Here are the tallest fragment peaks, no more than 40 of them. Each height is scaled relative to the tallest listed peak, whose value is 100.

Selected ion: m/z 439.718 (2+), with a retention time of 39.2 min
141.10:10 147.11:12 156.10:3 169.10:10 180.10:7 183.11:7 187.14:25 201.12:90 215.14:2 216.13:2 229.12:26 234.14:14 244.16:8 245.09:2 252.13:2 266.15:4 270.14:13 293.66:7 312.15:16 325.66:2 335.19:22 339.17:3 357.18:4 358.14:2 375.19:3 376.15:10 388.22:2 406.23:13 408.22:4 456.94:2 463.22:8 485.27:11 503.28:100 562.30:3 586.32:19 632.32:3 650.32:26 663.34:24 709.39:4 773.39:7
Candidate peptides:
1) DLM(+15.99)PATSK | 0.99
Modified residues: oxidation on M3 | Intensity explained: 78% | Bonds covered: 6 of 7 | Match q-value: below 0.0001
Annotated peaks:
ion	m/z
int. PA-CO	141.10
y1	147.11
int. PA	169.10
a2	201.12
y2-H2O	216.13
b2	229.12
y2	234.14
int. M(+15.99)P	245.09
int. PAT-H2O	252.13
int. PAT	270.14
y6-CH4SO 2+	293.66
b3-CH4SO	312.15
y6 2+	325.66
y3	335.19
int. PATS	357.18
b3-H2O	358.14
b3	376.15
y4-H2O	388.22
y4	406.23
y5-H2O	485.27
y5	503.28
y6-CH4SO	586.32
y6	650.32

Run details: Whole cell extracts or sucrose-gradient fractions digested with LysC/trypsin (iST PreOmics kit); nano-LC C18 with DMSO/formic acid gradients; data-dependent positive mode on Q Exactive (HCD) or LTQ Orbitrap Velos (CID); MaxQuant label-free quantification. Sample conditions: organism: Bdellovibrio bacteriovorus; material: cells; extract: whole cell extract; method: Q Exactive, HCD, 120 min gradient. Proteins were proteolysed with trypsin. Tandem mass spectra were obtained by HCD.